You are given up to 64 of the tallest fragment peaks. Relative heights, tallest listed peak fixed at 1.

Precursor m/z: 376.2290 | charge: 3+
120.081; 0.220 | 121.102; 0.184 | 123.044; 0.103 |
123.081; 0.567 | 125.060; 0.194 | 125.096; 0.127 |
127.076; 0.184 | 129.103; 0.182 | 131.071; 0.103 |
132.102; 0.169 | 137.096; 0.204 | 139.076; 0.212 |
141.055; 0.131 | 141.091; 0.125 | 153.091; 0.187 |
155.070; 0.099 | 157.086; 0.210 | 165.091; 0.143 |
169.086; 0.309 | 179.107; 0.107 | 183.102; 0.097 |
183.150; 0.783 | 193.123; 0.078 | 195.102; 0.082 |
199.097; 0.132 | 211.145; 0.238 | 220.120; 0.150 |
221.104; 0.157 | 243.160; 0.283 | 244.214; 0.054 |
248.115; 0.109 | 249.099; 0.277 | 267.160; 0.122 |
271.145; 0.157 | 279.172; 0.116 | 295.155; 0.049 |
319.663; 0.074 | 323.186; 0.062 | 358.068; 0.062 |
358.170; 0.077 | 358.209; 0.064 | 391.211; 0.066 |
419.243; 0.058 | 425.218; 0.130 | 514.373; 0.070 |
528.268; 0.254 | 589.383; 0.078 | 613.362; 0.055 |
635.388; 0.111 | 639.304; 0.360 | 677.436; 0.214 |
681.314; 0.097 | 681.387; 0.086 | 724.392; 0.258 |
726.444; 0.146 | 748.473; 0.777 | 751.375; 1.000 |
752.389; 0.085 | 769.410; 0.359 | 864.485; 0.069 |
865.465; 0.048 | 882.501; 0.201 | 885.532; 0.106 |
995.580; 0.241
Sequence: IQHAYRLLI
Estimated confidence: very strong
Chemical formula: C53H87N15O12 | Calculated mass: 1125.6659 Da | Mass error: -0.6 ppm | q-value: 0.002 | From protein: Two pore channel protein 1 (TPCN1, Q9ULQ1) | Position in protein: 342-350 | Species: Homo sapiens | Observed mass: 1125.665 Da
Annotation: y1 at 132.102; y4 at 514.373; y5 at 677.436; y6 at 748.473; b6-NH3 at 752.389; b6 at 769.410; b7-H2O at 864.485; b7-NH3 at 865.465; b7 at 882.501; y7 at 885.532; b8 at 995.580

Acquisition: The sample was prepared from Homo sapiens. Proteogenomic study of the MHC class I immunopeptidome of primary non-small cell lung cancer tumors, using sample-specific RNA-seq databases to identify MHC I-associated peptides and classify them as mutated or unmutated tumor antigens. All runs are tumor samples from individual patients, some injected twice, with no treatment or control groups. The sample: material: lung tumor tissue; clinical group: non-small cell lung carcinoma; extract: MHC class I immunoprecipitation (W6/32), eluted peptides. Prep note: protease digestion skipped. For these measurements the instrument was orbitrap.